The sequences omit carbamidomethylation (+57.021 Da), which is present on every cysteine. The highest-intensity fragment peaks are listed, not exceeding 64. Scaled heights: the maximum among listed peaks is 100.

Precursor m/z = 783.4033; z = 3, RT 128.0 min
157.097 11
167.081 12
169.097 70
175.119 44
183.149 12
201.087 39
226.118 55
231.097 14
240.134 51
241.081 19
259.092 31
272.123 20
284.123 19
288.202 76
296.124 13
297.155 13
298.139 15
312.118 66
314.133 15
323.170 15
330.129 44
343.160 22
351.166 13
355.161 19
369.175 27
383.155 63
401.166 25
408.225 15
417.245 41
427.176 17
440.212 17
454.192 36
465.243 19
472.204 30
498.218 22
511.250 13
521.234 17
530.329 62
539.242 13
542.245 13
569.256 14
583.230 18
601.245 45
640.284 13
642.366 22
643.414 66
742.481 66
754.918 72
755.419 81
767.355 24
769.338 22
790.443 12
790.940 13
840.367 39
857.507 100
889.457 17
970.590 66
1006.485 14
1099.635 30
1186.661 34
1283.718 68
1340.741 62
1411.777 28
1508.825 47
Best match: EEAAAEPAAPAGPSELDVLLEIR
Chance of being right: 99%
Chemical formula: C102H166N26O37; Theoretical neutral mass: 2347.1907 Da; Share of listed intensity explained: 88%; Bonds covered: 20 of 22; Protein match: Large-conductance mechanosensitive channel (mscL, Q5LMR7); Residues: 116-138; Order not fixed by the main ion series: P7-A8
Annotation: y1 at 175.119, y2 at 288.202, y3 at 417.245, y4 at 530.329, y5 at 643.414, y6 at 742.481, y7 at 857.507, y8 at 970.590, y9 at 1099.635, y10 at 1186.661, y11 at 1283.718, y11++ at 642.366, y12 at 1340.741, y13 at 1411.777, y14 at 1508.825, y14++ at 754.918, y15++ at 790.443, b2 at 259.092, b3 at 330.129, b4 at 401.166, b5 at 472.204, b6 at 601.245, b8 at 769.338, b9 at 840.367, b2-H2O at 241.081, b3-H2O at 312.118, b4-H2O at 383.155, b5-H2O at 454.192, b6-H2O at 583.230, a2 at 231.097, internal PA at 169.097, internal EA at 201.087, internal PAG at 226.118, internal PAA at 240.134, internal EAA at 272.123, internal PSE-H2O at 296.124, internal APAG at 297.155, internal AEP at 298.139, internal PSE at 314.133, internal PAGP at 323.170, internal EAAA at 343.160, internal AAEP at 369.175, internal PAAPA at 408.225, internal PAAPAG at 465.243, internal PAGPSE at 539.242, internal PSELD at 542.245, y14++ isotope at 755.419, y15++ isotope at 790.940

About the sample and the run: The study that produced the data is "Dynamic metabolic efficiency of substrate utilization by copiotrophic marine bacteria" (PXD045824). The study covers Alteromonas macleodii and Ruegeria pomeroyi DSS-3. Two copiotrophic marine bacteria, Ruegeria pomeroyi DSS-3 and Alteromonas macleodii MIT1002, were grown in batch culture on glucose, acetate, or both at equal carbon equivalents. Growth, uptake, respiration and gene and protein expression were followed through the growth cycle to understand determinants of bacterial growth and carbon use efficiency. Proteomes of biological triplicates were measured by label-free LC-MS/MS. Sample conditions: strain: DSS-3; material: cells; medium: acetate. Digestion enzyme: trypsin. The measurements were made on Orbitrap Fusion.